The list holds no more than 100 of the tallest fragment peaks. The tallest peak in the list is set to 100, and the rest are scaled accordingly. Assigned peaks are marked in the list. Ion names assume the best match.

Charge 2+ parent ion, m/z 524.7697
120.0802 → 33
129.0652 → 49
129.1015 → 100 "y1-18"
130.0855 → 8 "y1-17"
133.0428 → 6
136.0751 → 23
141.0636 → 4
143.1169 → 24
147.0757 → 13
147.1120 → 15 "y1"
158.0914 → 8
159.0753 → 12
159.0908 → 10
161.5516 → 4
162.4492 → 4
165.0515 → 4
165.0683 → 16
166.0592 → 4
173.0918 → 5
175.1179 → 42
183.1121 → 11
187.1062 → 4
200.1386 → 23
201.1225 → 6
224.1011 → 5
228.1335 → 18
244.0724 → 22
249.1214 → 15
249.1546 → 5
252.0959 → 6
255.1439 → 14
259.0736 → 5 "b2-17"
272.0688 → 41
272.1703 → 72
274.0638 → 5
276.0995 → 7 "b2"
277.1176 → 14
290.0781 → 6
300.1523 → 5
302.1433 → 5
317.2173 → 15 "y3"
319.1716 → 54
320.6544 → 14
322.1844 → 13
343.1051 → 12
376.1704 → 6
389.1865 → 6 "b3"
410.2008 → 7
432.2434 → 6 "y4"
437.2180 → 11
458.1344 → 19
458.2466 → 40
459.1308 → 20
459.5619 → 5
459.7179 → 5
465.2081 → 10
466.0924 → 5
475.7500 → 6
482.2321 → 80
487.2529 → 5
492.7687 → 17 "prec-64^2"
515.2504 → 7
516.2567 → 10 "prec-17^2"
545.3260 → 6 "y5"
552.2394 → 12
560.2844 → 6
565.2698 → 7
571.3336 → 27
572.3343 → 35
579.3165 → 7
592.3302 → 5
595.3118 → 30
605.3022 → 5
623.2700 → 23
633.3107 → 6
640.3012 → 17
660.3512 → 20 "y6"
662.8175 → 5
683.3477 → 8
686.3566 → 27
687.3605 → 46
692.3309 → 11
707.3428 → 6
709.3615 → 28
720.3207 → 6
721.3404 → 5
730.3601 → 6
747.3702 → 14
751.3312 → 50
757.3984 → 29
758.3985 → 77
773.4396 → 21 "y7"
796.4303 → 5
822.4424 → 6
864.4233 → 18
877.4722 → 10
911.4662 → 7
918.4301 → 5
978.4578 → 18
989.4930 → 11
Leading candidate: M(+15.99)QLDIDGLK
Assignment confidence: 90%
Alternatives: -
PTMs: oxidation on M1
Molecular formula: C44H77N11O16S
Monoisotopic mass: 1047.5270 Da
Precursor error: -2.1 ppm
Share of listed intensity explained: 14%
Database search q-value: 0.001
Source protein: General transcription and DNA repair factor IIH helicase subunit XPD (xpd-1, Q9N3L2)
Observed mass: 1047.525 Da
Order not fixed by the main ion series: M1-Q2, G7-L8

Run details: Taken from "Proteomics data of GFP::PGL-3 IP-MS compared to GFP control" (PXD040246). Sample source (organism): Caenorhabditis elegans. Sample conditions: material: embryos; treatment: heat stress (26 °C); extract: GFP-Trap immunoprecipitation. Enzyme used for proteolysis: trypsin. Tandem mass spectra were obtained on Orbitrap Exploris 480 by means of HCD fragmentation.